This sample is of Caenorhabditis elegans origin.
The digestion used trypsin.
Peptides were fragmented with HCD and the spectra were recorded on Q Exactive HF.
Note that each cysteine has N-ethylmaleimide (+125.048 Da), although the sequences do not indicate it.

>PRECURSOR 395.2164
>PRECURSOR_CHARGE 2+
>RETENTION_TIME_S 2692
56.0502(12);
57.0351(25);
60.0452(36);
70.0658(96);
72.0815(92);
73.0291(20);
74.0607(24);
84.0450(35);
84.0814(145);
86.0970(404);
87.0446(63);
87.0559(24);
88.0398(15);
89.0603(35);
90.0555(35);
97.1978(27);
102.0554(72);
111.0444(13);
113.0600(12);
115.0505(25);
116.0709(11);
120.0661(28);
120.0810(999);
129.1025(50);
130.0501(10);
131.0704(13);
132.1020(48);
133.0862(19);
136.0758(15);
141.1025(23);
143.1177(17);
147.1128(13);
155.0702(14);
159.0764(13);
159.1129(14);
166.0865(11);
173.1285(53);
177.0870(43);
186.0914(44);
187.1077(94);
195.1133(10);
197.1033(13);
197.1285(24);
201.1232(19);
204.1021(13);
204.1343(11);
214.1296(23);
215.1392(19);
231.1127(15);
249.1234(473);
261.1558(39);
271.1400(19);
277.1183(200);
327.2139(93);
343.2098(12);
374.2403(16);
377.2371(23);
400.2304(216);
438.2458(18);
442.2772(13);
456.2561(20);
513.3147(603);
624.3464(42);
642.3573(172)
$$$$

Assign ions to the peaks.
m/z 90.0555: y1 +A
m/z 187.1077: y2 +P
m/z 343.2098: y3 +R
m/z 400.2304: y4 +G
m/z 513.3147: y5 +L
m/z 642.3573: y6 +E
m/z 277.1183: b2 +FE
m/z 624.3464: y6-18
m/z 249.1234: a2
m/z 214.1296: internal GR
m/z 327.2139: internal LGR
m/z 456.2561: internal ELGR
m/z 70.0658: imm P
m/z 84.0450: imm E-18
m/z 86.0970: imm L/I
m/z 102.0554: imm E
m/z 120.0810: imm F

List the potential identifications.
FELGRPA (firm)

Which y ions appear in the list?
y1, y2, y3, y4, y5 and y6.

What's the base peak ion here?
m/z 120.0810 is imm F: the immonium ion of phenylalanine.

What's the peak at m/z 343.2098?
Assignment for m/z 343.2098: y3, i.e. the last 3 residues (RPA), charge 1+.